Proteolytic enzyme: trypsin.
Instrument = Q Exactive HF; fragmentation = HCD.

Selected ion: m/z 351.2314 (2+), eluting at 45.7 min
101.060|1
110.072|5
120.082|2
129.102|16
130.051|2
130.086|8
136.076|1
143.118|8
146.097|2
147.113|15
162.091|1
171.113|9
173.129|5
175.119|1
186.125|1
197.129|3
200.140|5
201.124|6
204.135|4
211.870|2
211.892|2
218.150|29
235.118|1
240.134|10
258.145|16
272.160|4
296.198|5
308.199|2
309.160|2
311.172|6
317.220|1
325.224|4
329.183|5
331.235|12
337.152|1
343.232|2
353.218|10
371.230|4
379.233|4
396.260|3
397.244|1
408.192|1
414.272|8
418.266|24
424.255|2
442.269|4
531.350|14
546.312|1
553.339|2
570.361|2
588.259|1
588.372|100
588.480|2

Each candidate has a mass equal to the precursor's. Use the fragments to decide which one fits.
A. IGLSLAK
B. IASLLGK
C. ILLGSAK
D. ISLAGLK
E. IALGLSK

A, which is IGLSLAK. The matched b and y ions number 8 for A, 5 for B, 3 for C, 5 for D and 2 for E.

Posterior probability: 0.98
Labelled peaks: y1-H2O at 129.102 | y1-NH3 at 130.086 | a2 at 143.118 | y1 at 147.113 | b2 at 171.113 | y2-H2O at 200.140 | y2-NH3 at 201.124 | y2 at 218.150 | internal GLS-H2O at 240.134 | internal GLS at 258.145 | internal SLA at 272.160 | y3 at 331.235 | a4 at 343.232 | b4-H2O at 353.218 | b4 at 371.230 | y4 at 418.266 | y5 at 531.350 | y6-H2O at 570.361 | y6 at 588.372